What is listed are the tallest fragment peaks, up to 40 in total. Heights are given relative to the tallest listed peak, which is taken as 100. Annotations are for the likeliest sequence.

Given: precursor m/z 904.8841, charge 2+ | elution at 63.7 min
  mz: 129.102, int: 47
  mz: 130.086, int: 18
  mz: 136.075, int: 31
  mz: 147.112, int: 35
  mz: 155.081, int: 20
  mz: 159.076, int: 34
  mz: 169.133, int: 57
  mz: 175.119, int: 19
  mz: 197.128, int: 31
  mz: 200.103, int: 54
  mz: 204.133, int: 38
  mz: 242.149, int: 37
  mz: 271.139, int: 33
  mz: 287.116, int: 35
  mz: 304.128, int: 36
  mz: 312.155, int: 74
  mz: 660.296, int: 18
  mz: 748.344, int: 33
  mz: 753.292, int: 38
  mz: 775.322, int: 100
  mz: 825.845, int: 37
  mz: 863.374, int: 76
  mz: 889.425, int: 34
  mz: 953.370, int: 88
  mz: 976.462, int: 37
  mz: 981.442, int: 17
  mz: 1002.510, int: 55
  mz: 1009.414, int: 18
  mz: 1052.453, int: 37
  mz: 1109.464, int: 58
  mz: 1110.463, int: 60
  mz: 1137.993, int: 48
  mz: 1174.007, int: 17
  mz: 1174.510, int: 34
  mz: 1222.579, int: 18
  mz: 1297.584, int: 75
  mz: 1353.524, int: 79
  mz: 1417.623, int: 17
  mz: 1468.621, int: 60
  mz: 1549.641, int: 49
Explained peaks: y2 (287.116), y6 (753.292), y8 (953.370), y9 (1052.453), y10 (1109.464), y12 (1353.524), y14 (1549.641), y14^2+ (775.322), y15^2+ (825.845), b2 (159.076), b14-H2O (1417.623), internal PVD (312.155), Imm-Y (136.075), y10 M+1 (1110.463)
Likeliest peptide: SATPVDEGVAEDTYSHM [0.99]
Modifications: none
Molecular formula: C75H113N19O31S
Calculated mass: 1807.7571 Da
Precursor error: -1.9 ppm
Protein match: Microtubule-associated protein 1B (MAP1B, P46821)
Position in protein: 1530-1546
Protein's organism: Homo sapiens
Observed mass: 1807.754 Da
Residues the ladder does not order: S1-A2, P4-V5, D6-E7, A10-E11, D12-S15, H16-M17

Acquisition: Biological source: Homo sapiens. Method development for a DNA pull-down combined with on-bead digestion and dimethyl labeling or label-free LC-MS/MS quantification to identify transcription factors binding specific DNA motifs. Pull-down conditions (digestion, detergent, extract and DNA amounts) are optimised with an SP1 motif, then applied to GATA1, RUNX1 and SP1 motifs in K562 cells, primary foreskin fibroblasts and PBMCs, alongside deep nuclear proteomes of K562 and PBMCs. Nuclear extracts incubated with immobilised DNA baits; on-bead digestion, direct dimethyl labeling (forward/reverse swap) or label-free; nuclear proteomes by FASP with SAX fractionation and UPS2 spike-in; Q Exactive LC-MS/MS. The sample: strain: K562; treatment: none (nuclear proteome); extract: nuclear extract, FASP digest; method: label-free, SAX fractionation; fraction: SAX pH 3. The experiment used HCD for fragmentation.